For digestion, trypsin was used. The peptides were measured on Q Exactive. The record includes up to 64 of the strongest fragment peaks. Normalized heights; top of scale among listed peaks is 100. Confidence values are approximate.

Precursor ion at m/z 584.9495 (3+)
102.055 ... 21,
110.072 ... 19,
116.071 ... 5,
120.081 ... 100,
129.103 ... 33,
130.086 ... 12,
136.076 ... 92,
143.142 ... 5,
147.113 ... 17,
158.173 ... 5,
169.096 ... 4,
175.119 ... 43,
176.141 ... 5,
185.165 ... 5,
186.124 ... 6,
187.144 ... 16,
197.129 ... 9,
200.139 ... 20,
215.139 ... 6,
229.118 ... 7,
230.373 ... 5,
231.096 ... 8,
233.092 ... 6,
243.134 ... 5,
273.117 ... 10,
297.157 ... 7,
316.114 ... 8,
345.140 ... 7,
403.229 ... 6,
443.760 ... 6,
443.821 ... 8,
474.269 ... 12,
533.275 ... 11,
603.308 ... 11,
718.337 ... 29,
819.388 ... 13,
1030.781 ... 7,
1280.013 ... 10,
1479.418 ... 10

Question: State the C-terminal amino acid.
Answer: That is arginine (R).

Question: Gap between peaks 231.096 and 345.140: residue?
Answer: Observed difference: 114.044. Matching residue: asparagine (N). Residue mass: 114.043.

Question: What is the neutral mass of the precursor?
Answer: 1751.827 Da. Working: subtract the proton mass 1.00728 from the m/z, then multiply by 3.

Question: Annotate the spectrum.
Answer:
| m/z | ion |
|---|---|
| 175.119 | y1 |
| 403.229 | y3 |
| 474.269 | y4 |
| 603.308 | y5 |
| 718.337 | y6 |
| 819.388 | y7 |
| 231.096 | b2 |
| 345.140 | b3 |
| 273.117 | y2-NH3 |
| 316.114 | DEA internal |
| 102.055 | imm(E) |
| 120.081 | imm(F) |

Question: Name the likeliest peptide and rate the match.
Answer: TENVTIEFTDEAIDR
Certainty: 99%

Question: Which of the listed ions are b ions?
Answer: b2 and b3.